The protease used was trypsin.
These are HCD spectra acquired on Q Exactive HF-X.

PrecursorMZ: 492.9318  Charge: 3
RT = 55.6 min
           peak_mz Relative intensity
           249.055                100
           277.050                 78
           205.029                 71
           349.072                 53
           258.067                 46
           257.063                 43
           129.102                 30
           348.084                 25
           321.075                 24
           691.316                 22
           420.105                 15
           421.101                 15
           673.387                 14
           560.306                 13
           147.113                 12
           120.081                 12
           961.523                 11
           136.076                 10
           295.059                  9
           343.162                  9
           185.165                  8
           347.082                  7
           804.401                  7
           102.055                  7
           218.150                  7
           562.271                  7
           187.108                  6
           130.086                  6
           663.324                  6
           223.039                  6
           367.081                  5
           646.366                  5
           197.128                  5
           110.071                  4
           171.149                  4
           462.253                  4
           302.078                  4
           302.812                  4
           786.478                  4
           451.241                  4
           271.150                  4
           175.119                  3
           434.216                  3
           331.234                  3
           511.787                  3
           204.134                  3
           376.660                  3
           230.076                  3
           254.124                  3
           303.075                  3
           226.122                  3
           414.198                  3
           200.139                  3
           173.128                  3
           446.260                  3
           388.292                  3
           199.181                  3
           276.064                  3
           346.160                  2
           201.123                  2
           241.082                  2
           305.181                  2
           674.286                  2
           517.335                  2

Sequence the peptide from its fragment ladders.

At charge 3+, a precursor m/z of 492.9318 gives a neutral mass of 1475.774 Da.

y ladder as read from the C-terminus, with water plus a proton (19.018) as the base:
y1 147.113: +128.095 = K
y2 218.150: +71.037 = A
y3 331.234: +113.084 = L/I
y4 446.260: +115.026 = D
y5 560.306: +114.046 = N
y6 673.387: +113.081 = L/I
y7 786.478: +113.091 = L/I
What is left from the last y ion to MH+: 690.30 = a stretch that the mass alone does not identify

Take a proton (1.007) as the start and read the b series from the N-terminus:
b2 271.150: +270.143 = tentatively N + R, order unknown
b3 434.216: +163.066 = Y
b4 562.271: +128.055 = Q
b5 691.316: +129.045 = E
b6 804.401: +113.085 = L/I

Sequence with mass gaps: <gap 270.143>YQELLNDLAK. Any L could be I.

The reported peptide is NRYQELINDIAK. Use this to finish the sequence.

270.143 Da is NR, whose residues add up to 270.144.
The peptide's calculated mass is 1475.773 Da.

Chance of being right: 0.99
Peak labels: {"129.102": "y1-H2O", "691.316": "b5", "673.387": "y6", "560.306": "y5", "147.113": "y1", "136.076": "immonium Y", "804.401": "b6", "102.055": "immonium E", "218.150": "y2", "562.271": "b4", "130.086": "y1-NH3", "663.324": "a5", "786.478": "y7", "271.150": "b2", "434.216": "b3", "331.234": "y3", "254.124": "b2-NH3", "200.139": "y2-H2O", "446.260": "y4", "346.160": "b5++", "201.123": "y2-NH3", "674.286": "b5-NH3"}